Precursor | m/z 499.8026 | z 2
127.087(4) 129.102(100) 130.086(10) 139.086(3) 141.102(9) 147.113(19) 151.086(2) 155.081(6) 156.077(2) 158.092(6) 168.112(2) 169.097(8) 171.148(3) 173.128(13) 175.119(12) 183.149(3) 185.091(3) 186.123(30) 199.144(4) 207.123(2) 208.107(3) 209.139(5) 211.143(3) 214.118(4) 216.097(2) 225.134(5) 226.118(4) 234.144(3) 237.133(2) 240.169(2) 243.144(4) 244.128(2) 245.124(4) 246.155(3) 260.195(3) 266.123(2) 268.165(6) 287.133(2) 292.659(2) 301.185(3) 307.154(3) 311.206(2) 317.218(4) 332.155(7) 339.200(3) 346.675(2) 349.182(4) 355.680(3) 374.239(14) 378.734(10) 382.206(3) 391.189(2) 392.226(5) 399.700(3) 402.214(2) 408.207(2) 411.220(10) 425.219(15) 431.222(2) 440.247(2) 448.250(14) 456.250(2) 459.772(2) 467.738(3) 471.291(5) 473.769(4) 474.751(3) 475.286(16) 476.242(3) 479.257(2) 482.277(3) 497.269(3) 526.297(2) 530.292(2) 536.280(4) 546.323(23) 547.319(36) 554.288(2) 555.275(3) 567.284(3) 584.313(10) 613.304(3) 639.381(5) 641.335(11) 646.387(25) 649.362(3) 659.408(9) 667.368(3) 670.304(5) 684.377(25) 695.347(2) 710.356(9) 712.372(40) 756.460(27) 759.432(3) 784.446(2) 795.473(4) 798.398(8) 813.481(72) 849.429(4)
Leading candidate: GKGPLATGGIK 0.99
Formula: C44H79N13O13
Monoisotopic mass: 997.5920 Da
Intensity explained: 48%
Bonds covered: 10 of 10
Neutral mass: 997.591 Da
Residues whose order the peaks leave open: none
Fragment matches:
- y1-H2O, 129.10
- y1-NH3, 130.09
- y1, 147.11
- b2-H2O, 168.11
- b2-NH3, 169.10
- b2, 186.12
- int. TGG, 216.10
- b3-H2O, 225.13
- b3-NH3, 226.12
- b3, 243.14
- y2, 260.20
- int. GPL, 268.17
- int. ATGG, 287.13
- y3, 317.22
- int. GPLA, 339.20
- y4, 374.24
- y8²⁺, 378.73
- int. PLATG, 440.25
- y10²⁺, 471.29
- y5, 475.29
- int. PLATGG, 497.27
- y6, 546.32
- y7, 659.41
- y8, 756.46
- y9-H2O, 795.47
- y9, 813.48

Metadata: The sample under study is from Homo sapiens. Recorded for this sample: clinical group: histologically normal; time: fetal; material: gut; extract: basic reversed-phase peptide fractionation; method: basic reversed-phase fractionation, LTQ Orbitrap Elite; fraction: 14. Method used for fragmentation: HCD.